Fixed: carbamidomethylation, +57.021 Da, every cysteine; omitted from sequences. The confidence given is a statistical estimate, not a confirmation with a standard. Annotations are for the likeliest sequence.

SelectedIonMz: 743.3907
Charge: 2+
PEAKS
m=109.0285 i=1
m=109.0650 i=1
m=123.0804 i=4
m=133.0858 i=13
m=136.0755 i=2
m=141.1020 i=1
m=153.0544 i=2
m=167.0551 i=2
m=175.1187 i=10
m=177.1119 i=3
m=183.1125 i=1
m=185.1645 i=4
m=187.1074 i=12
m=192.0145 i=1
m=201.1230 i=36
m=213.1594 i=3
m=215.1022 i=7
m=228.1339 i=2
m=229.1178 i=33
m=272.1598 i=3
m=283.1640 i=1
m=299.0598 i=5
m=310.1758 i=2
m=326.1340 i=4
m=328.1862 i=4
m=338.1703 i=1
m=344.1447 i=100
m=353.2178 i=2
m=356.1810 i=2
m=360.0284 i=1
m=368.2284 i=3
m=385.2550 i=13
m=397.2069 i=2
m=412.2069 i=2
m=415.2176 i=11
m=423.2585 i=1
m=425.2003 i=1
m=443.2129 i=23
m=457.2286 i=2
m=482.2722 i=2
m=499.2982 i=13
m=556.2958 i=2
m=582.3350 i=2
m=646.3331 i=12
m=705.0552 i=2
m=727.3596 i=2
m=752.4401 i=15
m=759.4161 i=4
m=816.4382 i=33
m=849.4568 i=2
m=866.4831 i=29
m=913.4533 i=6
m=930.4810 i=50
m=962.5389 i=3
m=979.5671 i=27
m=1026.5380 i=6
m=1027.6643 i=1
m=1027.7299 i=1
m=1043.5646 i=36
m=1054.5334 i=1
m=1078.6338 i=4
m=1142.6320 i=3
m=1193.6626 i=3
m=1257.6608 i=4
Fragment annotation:
  175.1187 y1
  185.1645 internal VL-CO
  187.1074 internal DV-CO
  201.1230 a2
  213.1594 internal VL
  215.1022 internal DV
  228.1339 internal LN
  229.1178 b2
  326.1340 b3-H2O
  328.1862 internal LDV
  344.1447 b3
  368.2284 y3-NH3
  385.2550 y3
  415.2176 a4
  425.2003 b4-H2O
  443.2129 b4
  457.2286 y8-NH3²⁺
  482.2722 y4-NH3
  499.2982 y4
  556.2958 b5
  582.3350 y5-CH4SO
  646.3331 y5
  727.3596 b7
  752.4401 y7-CH4SO
  759.4161 y6
  816.4382 y7
  866.4831 y8-CH4SO
  913.4533 y8-NH3
  930.4810 y8
  979.5671 y9-CH4SO
  1026.5380 y9-NH3
  1043.5646 y9
  1078.6338 y10-CH4SO
  1142.6320 y10
  1193.6626 y11-CH4SO
  1257.6608 y11
Possible sequences:
1) DLDVLNGLM[+15.9949]NPIR, probability 99%
Molecular formula: C63H108N18O21S | Mass error: +0.8 ppm | Observed mass: 1484.767 Da

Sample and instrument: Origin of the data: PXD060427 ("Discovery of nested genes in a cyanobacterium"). Sample source (organism): Synechocystis sp. PCC 6803. Conditions of this sample: strain: PCC 6803; material: cells; genotype: wild type with plasmid pVZ322S expressing Chr1_116115-3xFLAG; treatment: bait: Chr1_116115-3xFLAG; time: 24 h after rhamnose induction; medium: CD medium (high-density cultivation); extract: anti-FLAG co-immunoprecipitation eluate. The digest was prepared with trypsin. Mass spectrometer: Q Exactive HF. Charge deconvolution was applied to those fragments whose charge was readable.